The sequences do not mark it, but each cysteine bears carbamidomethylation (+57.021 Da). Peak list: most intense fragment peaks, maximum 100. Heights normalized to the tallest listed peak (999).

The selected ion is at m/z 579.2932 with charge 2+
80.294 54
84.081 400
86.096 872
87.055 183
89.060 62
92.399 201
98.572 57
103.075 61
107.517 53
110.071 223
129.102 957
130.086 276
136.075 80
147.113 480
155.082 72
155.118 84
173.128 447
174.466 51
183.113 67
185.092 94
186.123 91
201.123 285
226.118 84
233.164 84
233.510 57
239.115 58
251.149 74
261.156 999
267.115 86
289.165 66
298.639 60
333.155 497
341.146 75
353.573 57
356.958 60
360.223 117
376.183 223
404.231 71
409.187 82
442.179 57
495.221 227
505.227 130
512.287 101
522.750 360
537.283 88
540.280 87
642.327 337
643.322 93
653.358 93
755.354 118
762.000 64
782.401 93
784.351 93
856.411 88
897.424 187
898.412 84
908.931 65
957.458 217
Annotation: 84.081 imm. K-NH3, 86.096 imm. L/I, 87.055 imm. N, 110.071 imm. H, 129.102 y1-H2O, 130.086 y1-NH3, 147.113 y1, 173.128 a2, 183.113 b2-H2O, 201.123 b2, 239.115 TH internal, 251.149 HL internal, 261.156 y2, 376.183 y3, 495.221 HLEN(deam) internal, 505.227 y4, 522.750 y9²⁺, 540.280 b5, 653.358 b6, 755.354 y6, 782.401 b7, 856.411 y7, 897.424 b8, 957.458 y8
Best hit: LSTTHLEN(deam)NK [98%]
Formula: C48H80N14O19; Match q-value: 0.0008; Source protein: Valine--tRNA ligase (valS, P56000); Location: 572-581; Taxon: Helicobacter pylori; Observed mass: 1156.572 Da

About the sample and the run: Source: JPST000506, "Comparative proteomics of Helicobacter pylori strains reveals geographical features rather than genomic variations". Conditions of this sample: organism: Helicobacter pylori. Cleavage enzyme: trypsin.